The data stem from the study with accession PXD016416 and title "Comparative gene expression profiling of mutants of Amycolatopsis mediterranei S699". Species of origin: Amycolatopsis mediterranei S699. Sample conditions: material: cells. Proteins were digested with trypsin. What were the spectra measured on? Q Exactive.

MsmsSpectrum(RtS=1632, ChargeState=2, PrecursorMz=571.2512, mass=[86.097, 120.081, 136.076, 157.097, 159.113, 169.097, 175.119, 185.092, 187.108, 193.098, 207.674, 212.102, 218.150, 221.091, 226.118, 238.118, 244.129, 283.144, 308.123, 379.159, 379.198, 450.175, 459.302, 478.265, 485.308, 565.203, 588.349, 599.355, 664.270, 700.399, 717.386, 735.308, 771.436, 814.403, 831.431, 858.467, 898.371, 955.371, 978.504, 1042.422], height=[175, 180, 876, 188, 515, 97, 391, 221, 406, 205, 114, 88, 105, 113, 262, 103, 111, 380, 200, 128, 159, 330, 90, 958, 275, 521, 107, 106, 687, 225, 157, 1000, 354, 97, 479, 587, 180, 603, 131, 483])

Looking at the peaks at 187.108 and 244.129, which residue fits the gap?
The spacing comes out at 57.021. That corresponds to glycine (G), residue mass 57.021.

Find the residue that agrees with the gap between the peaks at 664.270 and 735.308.
Observed 71.038, residue mass 71.037, matched to alanine (A).

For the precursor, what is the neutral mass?
1140.488 Da [(m/z − 1.00728) × 2].

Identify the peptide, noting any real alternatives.
VSGYAVDC[Carbamidomethyl]DR (confidence 99%)

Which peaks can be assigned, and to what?
- 175.119: y1+ +R
- 450.175: y3+ +C[Carbamidomethyl]D
- 565.203: y4+ +D
- 664.270: y5+ +V
- 735.308: y6+ +A
- 898.371: y7+ +Y
- 1042.422: y9+ +SG
- 187.108: b2+ +VS
- 244.129: b3+ +G
- 169.097: b2-H2O+
- 226.118: b3-H2O+
- 159.113: a2+
- 193.098: GY-CO internal
- 221.091: GY internal
- 308.123: SGY internal
- 379.159: SGYA internal
- 136.076: Imm-Y